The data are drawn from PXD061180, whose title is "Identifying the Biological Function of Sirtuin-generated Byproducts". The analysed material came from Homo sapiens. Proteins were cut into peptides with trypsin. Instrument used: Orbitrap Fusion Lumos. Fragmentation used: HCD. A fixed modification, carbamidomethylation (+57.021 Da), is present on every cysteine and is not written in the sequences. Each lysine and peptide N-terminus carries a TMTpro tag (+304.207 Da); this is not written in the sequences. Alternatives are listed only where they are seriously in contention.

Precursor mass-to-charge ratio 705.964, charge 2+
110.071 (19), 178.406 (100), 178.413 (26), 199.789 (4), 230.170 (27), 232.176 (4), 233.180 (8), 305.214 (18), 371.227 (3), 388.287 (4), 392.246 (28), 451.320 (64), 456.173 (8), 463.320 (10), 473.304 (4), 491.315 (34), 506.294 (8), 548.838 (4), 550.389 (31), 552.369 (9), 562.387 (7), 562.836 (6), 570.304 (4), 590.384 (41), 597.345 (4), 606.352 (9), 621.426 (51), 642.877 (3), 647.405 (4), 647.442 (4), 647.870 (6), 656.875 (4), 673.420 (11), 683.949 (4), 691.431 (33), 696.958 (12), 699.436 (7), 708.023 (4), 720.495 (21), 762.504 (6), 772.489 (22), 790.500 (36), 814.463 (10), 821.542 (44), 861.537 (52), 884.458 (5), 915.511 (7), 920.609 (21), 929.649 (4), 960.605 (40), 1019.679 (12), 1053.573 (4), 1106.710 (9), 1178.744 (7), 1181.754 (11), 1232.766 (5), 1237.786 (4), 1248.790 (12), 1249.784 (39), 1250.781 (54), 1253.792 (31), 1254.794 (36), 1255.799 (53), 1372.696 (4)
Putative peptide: SVVTVAVK (prob. 0.99)
Molecular formula: C52[13C]14H117N11[15N]4O17
Intensity explained: 51%
Bonds covered: 7 of 7
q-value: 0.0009
From protein: Zinc finger protein 638 (ZNF638, Q14966)
Protein positions: 818-825
Taxon: Homo sapiens
Measured neutral mass: 1409.913 Da
Stretches of unproven order: none
Explained peaks:
  305.214 intact tag
  371.227 int(VTVA)
  392.246 b1
  451.320 y1
  463.320 a2
  473.304 b2-H2O
  491.315 b2
  550.389 y2
  562.387 a3
  590.384 b3
  621.426 y3
  673.420 b4-H2O
  691.431 b4
  696.958 prec-H2O++
  720.495 y4
  762.504 a5
  772.489 b5-H2O
  790.500 b5
  821.542 y5
  861.537 b6
  920.609 y6
  960.605 b7
  1019.679 y7